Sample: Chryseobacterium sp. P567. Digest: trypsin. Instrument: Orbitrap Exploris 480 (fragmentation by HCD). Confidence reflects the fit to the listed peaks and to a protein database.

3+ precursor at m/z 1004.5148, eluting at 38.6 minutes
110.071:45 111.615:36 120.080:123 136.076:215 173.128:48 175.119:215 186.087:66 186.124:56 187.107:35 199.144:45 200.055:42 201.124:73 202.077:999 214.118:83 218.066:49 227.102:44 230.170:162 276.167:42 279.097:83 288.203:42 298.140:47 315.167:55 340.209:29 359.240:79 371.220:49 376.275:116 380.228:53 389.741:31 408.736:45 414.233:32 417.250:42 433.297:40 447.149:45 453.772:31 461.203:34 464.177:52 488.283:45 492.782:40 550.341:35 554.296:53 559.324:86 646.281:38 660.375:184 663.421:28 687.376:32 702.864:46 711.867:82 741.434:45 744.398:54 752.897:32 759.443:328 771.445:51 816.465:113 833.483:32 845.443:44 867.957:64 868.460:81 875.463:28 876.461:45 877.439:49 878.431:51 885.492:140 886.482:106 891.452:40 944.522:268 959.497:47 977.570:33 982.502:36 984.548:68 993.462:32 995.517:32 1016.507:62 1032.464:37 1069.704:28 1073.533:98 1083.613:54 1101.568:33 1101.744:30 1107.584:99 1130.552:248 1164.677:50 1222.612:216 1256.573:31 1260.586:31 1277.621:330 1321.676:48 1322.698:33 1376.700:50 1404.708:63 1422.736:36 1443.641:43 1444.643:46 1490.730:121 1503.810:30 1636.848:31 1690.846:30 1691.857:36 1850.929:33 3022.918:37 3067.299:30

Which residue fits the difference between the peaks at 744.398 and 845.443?
The spacing comes out at 101.045. That corresponds to threonine (T), residue mass 101.048.

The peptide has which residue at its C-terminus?
The residue is arginine (R).

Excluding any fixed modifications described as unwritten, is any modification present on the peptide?
Yes, this peptide has a TMT 6/10/11-plex tag on the N-terminus.

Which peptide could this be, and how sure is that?
- [TMT6plex]-LSETVGQYDVTVNVFGGGNTGQAEAIR (confident, 99%)

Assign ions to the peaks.
y1	175.119
y2	288.203
y3	359.240
y4	488.283
y6	687.376
y7	744.398
y8	845.443
y10	1016.507
y11	1073.533
y12	1130.552
y13	1277.621
y14	1376.700
y15	1490.730
y17	1690.846
b3	559.324
b4	660.375
b5	759.443
b6	816.465
b7	944.522
b8	1107.584
b9	1222.612
b10	1321.676
b11	1422.736
y13-NH3	1260.586
b5-H2O	741.434
b11-H2O	1404.708
internal TV-CO	173.128
internal GQ	186.087
internal VN-CO	186.124
internal TV	201.124
internal VN	214.118
internal YD	279.097
internal TVN	315.167
internal VTVN	414.233
internal GQYD	464.177
F immonium	120.080
Y immonium	136.076
intact tag	230.170
y17 isotope	1691.857